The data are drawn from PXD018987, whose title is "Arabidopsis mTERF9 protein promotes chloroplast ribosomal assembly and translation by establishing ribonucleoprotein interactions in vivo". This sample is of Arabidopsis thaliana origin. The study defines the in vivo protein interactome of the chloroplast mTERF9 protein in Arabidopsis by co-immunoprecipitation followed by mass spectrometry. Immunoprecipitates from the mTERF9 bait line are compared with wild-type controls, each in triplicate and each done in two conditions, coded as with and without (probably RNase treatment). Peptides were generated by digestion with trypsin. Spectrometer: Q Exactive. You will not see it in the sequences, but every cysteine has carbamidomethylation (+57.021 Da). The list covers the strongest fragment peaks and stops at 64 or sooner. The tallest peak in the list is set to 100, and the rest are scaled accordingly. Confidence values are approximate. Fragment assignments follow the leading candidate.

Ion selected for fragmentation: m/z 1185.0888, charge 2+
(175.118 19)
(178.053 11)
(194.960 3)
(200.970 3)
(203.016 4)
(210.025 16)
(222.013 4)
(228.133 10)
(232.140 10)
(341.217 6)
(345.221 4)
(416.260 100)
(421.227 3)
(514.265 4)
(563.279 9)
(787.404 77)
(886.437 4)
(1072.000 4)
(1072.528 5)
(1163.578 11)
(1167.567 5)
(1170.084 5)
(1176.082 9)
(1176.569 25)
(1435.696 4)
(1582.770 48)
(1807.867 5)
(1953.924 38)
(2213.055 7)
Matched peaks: 416.260 y4, 787.404 y8, 1582.770 b15, 1953.924 b19, 1176.569 p-NH3++, 175.118 y1, 228.133 b2, 232.140 y2, 563.279 b5, 1176.082 p-H2O++, 341.217 b3, 1072.528 y11, 514.265 y5-NH3, 345.221 y3
Best candidate: VQLAETYLSQAALGDANADAIGR with a sodium ion in place of a proton (+21.982 Da); the site is not settled - 0.40; alternatively anything else - 0.60